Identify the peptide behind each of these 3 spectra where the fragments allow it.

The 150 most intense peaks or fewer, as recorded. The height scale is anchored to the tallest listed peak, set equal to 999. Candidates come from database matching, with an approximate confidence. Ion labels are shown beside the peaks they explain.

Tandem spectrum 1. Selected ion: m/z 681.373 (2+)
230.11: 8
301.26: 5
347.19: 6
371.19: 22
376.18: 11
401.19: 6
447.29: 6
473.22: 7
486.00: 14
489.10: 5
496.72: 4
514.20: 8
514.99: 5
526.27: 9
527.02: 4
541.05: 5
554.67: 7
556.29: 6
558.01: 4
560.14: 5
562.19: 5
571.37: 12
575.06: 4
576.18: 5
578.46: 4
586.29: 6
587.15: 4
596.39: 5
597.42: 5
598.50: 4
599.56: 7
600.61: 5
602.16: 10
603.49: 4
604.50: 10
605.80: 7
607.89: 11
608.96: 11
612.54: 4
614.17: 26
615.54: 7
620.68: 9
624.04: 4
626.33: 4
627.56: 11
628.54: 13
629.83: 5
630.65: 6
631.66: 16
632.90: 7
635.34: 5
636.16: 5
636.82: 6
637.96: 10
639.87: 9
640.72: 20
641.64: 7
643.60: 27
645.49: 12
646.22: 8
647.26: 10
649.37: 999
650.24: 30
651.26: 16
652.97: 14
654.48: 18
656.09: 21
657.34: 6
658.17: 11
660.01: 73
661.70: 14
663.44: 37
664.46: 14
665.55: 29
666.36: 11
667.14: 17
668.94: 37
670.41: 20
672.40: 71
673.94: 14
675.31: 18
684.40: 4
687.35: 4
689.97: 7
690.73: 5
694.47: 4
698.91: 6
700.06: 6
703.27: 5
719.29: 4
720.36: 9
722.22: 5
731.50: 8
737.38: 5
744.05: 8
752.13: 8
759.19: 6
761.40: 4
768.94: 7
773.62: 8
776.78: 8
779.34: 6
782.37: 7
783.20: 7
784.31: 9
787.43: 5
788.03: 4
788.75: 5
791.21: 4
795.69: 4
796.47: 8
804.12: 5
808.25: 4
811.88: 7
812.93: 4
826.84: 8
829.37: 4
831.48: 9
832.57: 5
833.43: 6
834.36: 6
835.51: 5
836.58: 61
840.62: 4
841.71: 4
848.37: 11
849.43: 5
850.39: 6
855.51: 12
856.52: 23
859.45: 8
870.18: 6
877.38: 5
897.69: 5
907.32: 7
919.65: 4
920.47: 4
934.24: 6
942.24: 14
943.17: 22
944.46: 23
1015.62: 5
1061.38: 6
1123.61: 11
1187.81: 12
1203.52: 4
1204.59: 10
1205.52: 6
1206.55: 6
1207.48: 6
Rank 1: unidentified
Measured neutral mass: 1360.731 Da

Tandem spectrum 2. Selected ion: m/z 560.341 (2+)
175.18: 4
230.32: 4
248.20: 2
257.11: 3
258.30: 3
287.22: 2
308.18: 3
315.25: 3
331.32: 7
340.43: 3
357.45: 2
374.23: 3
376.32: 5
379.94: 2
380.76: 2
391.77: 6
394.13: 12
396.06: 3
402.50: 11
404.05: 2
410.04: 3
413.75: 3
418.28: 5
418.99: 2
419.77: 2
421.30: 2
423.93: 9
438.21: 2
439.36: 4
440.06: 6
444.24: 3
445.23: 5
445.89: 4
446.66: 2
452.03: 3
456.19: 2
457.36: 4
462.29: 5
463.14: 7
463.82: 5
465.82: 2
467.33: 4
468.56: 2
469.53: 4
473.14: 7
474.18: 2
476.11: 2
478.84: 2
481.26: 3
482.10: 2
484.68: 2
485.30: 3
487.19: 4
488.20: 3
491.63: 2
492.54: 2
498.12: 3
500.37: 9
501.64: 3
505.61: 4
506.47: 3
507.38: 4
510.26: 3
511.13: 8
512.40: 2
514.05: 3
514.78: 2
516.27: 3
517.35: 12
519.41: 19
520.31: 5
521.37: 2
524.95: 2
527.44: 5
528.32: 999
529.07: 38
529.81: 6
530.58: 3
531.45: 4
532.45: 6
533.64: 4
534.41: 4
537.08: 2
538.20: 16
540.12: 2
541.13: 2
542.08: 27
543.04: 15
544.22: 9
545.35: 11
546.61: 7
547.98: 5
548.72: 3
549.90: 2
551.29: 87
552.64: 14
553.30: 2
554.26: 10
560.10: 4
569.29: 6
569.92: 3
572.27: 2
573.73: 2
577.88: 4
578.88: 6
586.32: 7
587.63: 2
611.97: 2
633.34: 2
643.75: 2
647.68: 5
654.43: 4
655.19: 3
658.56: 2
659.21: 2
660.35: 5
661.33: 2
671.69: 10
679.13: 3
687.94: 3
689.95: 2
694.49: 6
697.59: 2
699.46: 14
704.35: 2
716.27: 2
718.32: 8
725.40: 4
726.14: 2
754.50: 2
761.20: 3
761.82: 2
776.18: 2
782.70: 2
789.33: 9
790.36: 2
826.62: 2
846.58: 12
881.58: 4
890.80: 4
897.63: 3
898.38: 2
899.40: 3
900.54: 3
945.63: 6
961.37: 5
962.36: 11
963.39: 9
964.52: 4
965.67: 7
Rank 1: no peptide assigned
Measured neutral mass: 1118.667 Da

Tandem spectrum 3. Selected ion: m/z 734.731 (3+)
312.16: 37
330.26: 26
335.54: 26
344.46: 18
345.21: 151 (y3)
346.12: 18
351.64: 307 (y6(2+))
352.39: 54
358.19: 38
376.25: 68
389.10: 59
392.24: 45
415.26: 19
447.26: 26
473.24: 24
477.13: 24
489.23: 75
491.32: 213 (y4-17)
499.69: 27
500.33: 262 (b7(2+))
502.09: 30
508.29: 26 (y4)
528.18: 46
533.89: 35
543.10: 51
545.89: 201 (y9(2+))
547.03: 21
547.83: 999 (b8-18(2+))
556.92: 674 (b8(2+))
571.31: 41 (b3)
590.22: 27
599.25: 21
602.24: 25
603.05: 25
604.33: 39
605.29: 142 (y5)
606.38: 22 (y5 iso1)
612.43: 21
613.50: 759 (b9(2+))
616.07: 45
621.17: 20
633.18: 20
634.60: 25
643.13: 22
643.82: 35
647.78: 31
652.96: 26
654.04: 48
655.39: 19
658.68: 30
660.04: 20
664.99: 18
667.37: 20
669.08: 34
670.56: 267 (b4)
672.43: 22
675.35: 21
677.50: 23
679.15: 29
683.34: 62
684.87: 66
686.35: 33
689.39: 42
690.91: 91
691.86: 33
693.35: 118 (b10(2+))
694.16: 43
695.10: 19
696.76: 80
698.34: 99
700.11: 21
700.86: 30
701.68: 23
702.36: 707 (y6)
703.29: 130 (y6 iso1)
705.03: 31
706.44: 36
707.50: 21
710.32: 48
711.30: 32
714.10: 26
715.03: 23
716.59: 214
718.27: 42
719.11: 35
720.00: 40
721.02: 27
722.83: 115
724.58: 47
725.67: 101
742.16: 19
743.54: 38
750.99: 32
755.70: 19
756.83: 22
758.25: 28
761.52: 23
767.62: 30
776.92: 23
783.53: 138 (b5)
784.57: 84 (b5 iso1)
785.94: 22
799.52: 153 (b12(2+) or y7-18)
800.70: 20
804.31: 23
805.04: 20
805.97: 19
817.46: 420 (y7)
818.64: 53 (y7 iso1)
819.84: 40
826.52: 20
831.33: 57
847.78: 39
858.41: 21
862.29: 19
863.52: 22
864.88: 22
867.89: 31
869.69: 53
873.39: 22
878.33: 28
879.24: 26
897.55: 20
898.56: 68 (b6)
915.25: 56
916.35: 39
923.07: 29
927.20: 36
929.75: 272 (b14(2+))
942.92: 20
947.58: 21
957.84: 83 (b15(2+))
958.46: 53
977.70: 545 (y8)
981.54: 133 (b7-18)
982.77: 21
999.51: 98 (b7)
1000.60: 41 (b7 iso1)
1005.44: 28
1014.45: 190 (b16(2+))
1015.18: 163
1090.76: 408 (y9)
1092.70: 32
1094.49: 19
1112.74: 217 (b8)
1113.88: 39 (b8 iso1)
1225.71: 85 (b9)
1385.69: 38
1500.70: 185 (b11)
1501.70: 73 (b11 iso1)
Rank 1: (tmt)-NNLVIDTILC(cam)DPPYGIR [99%]
Share of listed intensity explained: 66%
Measured neutral mass: 2201.171 Da

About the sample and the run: The sample was obtained from Saccharomyces cerevisiae. Yeast proteome changes during the heat shock response were quantified with TMT 2-plex labelling to assess the precision of peptide-level quantitation using multinotch MS3. Each labelled mix combines two conditions, was fractionated by basic-pH reversed-phase chromatography, and was analysed as a series of fractions; three such experiments were run. Reduction (TCEP), alkylation (iodoacetamide), chloroform-methanol cleanup, trypsin digestion, Sep-Pak desalting, TMT 2-plex labelling, basic-pH C18 fractionation into super-fractions, nano-LC C18 on Orbitrap Fusion/Lumos with CID MS2 ion trap and SPS-HCD MS3 (multinotch). The fragment scans are low resolution (about ±0.5 m/z).